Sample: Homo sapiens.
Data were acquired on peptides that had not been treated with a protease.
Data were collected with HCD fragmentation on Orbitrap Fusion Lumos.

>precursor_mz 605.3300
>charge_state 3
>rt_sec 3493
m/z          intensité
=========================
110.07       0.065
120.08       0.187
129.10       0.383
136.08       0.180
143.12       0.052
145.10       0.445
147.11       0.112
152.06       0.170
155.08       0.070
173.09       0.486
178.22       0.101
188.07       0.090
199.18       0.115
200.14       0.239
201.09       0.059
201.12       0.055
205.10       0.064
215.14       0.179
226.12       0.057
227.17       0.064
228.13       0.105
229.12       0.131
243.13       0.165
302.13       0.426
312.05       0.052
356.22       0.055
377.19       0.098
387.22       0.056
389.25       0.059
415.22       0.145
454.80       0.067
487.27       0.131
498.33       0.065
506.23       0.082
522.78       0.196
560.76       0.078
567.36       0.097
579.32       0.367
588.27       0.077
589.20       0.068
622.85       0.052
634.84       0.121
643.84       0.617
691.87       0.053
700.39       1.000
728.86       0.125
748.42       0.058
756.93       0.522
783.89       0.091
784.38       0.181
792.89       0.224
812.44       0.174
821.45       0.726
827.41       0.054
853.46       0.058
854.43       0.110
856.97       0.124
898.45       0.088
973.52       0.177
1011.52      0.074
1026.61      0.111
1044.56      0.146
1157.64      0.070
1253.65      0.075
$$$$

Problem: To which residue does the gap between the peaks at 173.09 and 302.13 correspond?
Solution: The two peaks differ by 129.04; this matches glutamate (E), residue mass 129.04.

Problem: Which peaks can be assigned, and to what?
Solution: 129.10 is y(1)-H2O, 145.10 is a(2), 147.11 is y(1), 155.08 is b(2)-H2O, 173.09 is b(2), 199.18 is int(IL-CO), 201.09 is int(AE), 215.14 is int(EI-CO), 227.17 is int(IL), 243.13 is int(EI), 302.13 is b(3), 356.22 is int(EIL), 387.22 is a(4), 389.25 is y(3), 415.22 is b(4), 487.27 is y(9)^2, 522.78 is y(10)^2, 579.32 is y(11)^2, 634.84 is y(12)-H2O^2, 643.84 is y(12)^2, 691.87 is y(13)-NH3^2, 700.39 is y(13)^2, 756.93 is y(14)^2, 812.44 is y(15)-H2O^2, 821.45 is y(15)^2, 856.97 is y(16)^2, 973.52 is y(9), 1044.56 is y(10), 1157.64 is y(11)

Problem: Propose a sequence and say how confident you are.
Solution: TAEILELAGNAARDNKK [almost certain]

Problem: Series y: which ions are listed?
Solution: y1, y3, y9, y10, y11, y12, y13, y14, y15 and y16.

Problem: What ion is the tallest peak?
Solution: You are looking at y(13)^2 at m/z 700.39, which corresponds to the last 13 residues (LELAGNAARDNKK), charge 2+.

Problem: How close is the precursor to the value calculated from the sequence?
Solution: The mass error is -0.7 ppm, as the calculated m/z is 605.3304.